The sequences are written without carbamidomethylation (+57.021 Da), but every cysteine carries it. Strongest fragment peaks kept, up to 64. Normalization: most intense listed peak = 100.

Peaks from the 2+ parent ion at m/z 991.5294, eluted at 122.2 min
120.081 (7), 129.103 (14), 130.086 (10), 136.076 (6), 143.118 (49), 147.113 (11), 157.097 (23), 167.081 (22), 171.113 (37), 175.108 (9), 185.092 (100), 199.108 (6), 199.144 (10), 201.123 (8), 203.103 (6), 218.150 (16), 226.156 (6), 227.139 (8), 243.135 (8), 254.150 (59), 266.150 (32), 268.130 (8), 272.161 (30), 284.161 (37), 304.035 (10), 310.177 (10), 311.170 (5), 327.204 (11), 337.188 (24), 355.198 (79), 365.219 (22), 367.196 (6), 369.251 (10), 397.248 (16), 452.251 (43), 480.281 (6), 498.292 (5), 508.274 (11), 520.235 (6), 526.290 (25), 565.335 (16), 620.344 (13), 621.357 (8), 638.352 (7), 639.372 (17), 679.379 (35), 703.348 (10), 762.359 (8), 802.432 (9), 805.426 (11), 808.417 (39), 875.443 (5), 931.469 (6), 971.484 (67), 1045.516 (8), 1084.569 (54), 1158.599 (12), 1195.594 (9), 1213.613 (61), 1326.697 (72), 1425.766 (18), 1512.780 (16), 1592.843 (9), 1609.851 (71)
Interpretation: GLTTPSVLELYENLSFAK
Confidence: 0.99
Mods: none
Formula: C91H144N20O29
Calculated mass: 1981.0408 Da
Intensity explained: 83%
Bonds covered: 15 of 17
Observed mass: 1981.044 Da
Identified fragments: 147.113 -> y1, 218.150 -> y2, 365.219 -> y3, 452.251 -> y4, 565.335 -> y5, 679.379 -> y6, 808.417 -> y7, 971.484 -> y8, 1084.569 -> y9, 1213.613 -> y10, 1326.697 -> y11, 1425.766 -> y12, 1609.851 -> y14, 805.426 -> y14 2+, 171.113 -> b2, 272.161 -> b3, 129.103 -> y1-H2O, 130.086 -> y1-NH3, 201.123 -> y2-NH3, 1195.594 -> y10-H2O, 254.150 -> b3-H2O, 355.198 -> b4-H2O, 638.352 -> b7-H2O, 143.118 -> a2, 157.097 -> int PS-CO, 167.081 -> int PS-H2O, 175.108 -> int TT-CO, 185.092 -> int PS, 199.108 -> int TP, 203.103 -> int TT, 243.135 -> int LE, 266.150 -> int PSV-H2O, 284.161 -> int PSV, 397.248 -> int PSVL, 526.290 -> int PSVLE, 639.372 -> int PSVLEL, 120.081 -> immonium F, 136.076 -> immonium Y

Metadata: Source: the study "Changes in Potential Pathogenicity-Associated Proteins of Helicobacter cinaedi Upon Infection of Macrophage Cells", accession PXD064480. In terms of species, the sample is from Helicobacter cinaedi CCUG 18818 = ATCC BAA-847. Conditions of this sample: strain: ATCC BAA-847. Proteolytic enzyme: trypsin. Mass spectrometer: Q Exactive HF.